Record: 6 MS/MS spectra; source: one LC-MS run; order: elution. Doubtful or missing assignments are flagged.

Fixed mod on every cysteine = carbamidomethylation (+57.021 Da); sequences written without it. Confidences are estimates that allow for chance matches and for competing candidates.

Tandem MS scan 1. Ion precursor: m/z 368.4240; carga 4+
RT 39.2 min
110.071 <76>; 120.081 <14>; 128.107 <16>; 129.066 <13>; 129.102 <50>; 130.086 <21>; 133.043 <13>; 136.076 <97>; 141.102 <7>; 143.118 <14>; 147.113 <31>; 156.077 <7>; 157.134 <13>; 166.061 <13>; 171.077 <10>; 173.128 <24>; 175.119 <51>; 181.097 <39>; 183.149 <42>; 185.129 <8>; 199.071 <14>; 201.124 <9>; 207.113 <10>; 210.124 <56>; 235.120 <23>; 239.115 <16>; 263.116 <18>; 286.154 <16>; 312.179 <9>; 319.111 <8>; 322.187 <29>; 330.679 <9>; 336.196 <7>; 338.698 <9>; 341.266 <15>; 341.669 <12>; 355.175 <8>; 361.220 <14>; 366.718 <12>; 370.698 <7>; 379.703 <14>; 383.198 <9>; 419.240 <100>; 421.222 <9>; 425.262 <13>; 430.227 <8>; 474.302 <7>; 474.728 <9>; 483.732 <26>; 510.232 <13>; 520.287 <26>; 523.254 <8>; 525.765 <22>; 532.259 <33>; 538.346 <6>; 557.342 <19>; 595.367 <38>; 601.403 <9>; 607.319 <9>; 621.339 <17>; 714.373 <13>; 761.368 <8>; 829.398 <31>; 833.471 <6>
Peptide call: YCPGCTHGIIHR (99%)
Assignments: 110.071 -> imm. H | 133.043 -> imm. C(cam) | 136.076 -> imm. Y | 175.119 -> y1 | 312.179 -> y2 | 366.718 -> y6^2 | 383.198 -> y10^3 | 425.262 -> y3 | 525.765 -> y9^2 | 538.346 -> y4 | 595.367 -> y5 | 833.471 -> y7

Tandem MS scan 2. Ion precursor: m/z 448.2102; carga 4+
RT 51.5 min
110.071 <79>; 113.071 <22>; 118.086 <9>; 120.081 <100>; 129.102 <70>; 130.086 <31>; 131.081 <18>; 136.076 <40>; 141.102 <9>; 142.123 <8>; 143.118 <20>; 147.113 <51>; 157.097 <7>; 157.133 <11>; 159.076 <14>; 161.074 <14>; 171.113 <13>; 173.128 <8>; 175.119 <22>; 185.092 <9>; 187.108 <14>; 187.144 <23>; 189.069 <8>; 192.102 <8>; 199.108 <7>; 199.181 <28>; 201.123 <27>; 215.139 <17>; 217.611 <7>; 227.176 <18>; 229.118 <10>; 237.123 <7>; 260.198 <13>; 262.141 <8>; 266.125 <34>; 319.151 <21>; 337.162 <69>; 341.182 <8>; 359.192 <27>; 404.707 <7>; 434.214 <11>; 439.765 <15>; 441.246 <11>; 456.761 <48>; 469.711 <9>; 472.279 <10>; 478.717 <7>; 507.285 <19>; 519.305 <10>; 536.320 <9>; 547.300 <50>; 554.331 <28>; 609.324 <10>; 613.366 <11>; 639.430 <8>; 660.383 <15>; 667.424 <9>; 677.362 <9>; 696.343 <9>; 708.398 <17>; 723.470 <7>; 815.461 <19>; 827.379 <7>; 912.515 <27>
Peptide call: SALSNFDVEMTHSSHK (90%)
Assignments: 110.071 -> imm. H | 120.081 -> imm. F | 129.102 -> y1-18 | 130.086 -> y1-17 | 131.081 -> a2 | 147.113 -> y1 | 159.076 -> b2 | 341.182 -> b4-18 | 359.192 -> b4 | 469.711 -> y8-18^2 | 478.717 -> y8^2 | 696.343 -> y6 | 827.379 -> y7

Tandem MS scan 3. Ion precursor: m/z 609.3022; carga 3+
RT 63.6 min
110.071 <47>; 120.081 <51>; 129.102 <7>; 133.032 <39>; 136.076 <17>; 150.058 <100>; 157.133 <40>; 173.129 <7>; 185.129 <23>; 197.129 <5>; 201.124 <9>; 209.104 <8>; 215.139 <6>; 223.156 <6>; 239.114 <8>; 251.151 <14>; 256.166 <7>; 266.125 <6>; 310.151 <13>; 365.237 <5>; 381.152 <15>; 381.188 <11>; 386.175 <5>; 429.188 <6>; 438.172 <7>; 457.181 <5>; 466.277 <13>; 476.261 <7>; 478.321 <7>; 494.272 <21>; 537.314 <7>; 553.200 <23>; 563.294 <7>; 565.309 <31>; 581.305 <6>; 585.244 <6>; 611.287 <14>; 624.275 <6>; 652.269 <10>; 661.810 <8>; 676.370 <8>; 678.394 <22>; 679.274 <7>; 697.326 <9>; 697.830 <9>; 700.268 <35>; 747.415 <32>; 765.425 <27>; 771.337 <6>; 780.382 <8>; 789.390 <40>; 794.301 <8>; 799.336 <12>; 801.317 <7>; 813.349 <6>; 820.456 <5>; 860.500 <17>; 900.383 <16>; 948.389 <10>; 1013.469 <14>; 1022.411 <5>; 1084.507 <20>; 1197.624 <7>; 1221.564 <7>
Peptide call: ALATHALSIFGDHQDVM (99%)
Assignments: 110.071 -> imm. H | 120.081 -> imm. F | 150.058 -> y1 | 157.133 -> a2 | 173.129 -> internal-LS-28 | 185.129 -> b2 | 201.124 -> internal-LS | 209.104 -> internal-HA | 239.114 -> internal-TH | 256.166 -> b3 | 266.125 -> internal-HQ | 310.151 -> internal-ATH | 381.152 -> internal-DHQ | 381.188 -> internal-ATHA | 438.172 -> internal-GDHQ | 457.181 -> internal-FGDH | 466.277 -> a5 | 476.261 -> b5-18 | 494.272 -> b5 | 537.314 -> a6 | 565.309 -> b6 | 678.394 -> b7 | 747.415 -> b8-18 | 765.425 -> b8 | 780.382 -> b15-18^2 | 789.390 -> b15^2 | 801.317 -> y7 | 860.500 -> b9-18 | 948.389 -> y8 | 1197.624 -> b12

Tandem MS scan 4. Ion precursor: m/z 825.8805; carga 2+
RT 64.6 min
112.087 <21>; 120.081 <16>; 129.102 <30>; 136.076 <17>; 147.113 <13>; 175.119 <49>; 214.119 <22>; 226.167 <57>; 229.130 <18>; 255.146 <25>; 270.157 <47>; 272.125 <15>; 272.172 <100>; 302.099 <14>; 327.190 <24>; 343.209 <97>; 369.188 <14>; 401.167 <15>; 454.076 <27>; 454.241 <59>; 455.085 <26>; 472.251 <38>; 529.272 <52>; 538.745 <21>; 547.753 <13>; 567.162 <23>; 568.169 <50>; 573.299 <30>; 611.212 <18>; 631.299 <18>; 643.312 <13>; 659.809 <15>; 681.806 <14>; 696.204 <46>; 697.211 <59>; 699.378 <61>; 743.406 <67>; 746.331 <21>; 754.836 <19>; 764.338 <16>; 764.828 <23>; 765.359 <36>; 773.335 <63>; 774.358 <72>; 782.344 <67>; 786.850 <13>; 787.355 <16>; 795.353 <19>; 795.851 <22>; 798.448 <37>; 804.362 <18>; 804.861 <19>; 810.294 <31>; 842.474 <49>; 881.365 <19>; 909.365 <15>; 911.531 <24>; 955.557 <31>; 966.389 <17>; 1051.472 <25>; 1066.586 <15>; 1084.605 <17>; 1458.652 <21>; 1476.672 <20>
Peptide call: VGDEIEIVGLTEAPR and an iron(III) ion in place of three protons (+52.911 Da), position not fixed by the fragments (90%)
Assignments: 112.087 -> imm. R-17 | 129.102 -> a2 | 175.119 -> y1 | 255.146 -> y2-17 | 272.125 -> b3 | 272.172 -> y2 | 343.209 -> y3 | 454.076 -> b4 | 454.241 -> y4-18 | 472.251 -> y4 | 567.162 -> b5 | 573.299 -> y5 | 681.806 -> y12-17^2 | 696.204 -> b6 | 743.406 -> y7 | 842.474 -> y8 | 955.557 -> y9 | 1066.586 -> y10-18 | 1084.605 -> y10

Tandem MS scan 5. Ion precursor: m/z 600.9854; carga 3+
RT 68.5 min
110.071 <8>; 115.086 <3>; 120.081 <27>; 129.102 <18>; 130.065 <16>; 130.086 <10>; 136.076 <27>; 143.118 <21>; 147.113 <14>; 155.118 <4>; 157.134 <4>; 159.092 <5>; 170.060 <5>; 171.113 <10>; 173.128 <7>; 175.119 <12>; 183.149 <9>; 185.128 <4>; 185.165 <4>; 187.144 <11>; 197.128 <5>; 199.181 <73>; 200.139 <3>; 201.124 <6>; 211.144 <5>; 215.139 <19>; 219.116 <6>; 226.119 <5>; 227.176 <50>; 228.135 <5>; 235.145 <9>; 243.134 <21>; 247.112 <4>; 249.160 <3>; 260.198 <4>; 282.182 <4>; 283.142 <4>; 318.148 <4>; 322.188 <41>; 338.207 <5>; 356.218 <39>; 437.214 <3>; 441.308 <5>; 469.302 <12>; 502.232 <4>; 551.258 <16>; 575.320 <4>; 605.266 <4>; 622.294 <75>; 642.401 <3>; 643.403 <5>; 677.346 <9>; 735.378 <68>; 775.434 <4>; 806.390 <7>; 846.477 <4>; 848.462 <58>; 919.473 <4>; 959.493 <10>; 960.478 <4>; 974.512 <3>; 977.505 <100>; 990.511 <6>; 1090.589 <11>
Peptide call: AVEAMVPIAIESGIN[Deamidated]SAK (75%)
Assignments: 129.102 -> y1-18 | 130.086 -> y1-17 | 143.118 -> a2 | 147.113 -> y1 | 171.113 -> b2 | 200.139 -> y2-18 | 201.124 -> y2-17 | 502.232 -> b5 | 677.346 -> y7 | 806.390 -> y8 | 919.473 -> y9 | 990.511 -> y10

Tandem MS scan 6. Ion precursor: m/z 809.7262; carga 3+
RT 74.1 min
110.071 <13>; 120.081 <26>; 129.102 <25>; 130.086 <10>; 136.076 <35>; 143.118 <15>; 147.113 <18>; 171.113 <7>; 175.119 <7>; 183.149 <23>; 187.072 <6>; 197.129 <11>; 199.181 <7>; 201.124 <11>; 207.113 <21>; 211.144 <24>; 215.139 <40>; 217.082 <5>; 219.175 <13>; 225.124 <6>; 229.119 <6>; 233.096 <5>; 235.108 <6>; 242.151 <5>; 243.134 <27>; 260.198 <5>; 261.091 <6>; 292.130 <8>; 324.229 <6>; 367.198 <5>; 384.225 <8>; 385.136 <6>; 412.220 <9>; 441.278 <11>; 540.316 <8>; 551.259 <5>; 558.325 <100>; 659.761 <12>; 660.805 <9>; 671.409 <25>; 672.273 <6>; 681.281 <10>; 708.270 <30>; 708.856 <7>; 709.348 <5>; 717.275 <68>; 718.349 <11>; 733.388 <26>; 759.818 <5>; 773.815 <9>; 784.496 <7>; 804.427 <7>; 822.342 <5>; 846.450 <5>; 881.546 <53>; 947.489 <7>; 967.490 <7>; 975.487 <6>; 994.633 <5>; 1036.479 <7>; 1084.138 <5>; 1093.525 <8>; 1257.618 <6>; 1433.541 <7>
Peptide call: ELLSEYEFPGDDIPIIPGSGLK, carrying a calcium ion in place of two protons (+37.947 Da) at an undetermined site (40%)
Assignments: 120.081 -> imm. F | 129.102 -> y1-18 | 130.086 -> y1-17 | 136.076 -> imm. Y | 143.118 -> internal-GL-28 | 147.113 -> y1 | 171.113 -> internal-GL | 183.149 -> internal-IP-28 | 201.124 -> internal-LS | 211.144 -> internal-IP | 215.139 -> a2 | 217.082 -> internal-SE | 225.124 -> b2-18 | 229.119 -> internal-DI | 243.134 -> b2 | 260.198 -> y2 | 324.229 -> internal-IPI | 412.220 -> internal-PGSGL | 441.278 -> y9^2 | 540.316 -> y6-18 | 558.325 -> y6 | 671.409 -> y7 | 708.856 -> y14^2 | 784.496 -> y8 | 881.546 -> y9 | 994.633 -> y10 | 1036.479 -> y19^2 | 1433.541 -> b12

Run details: Cleavage enzyme: trypsin. The peptide ions were fragmented by HCD; the mass spectrometer was Orbitrap Exploris 480.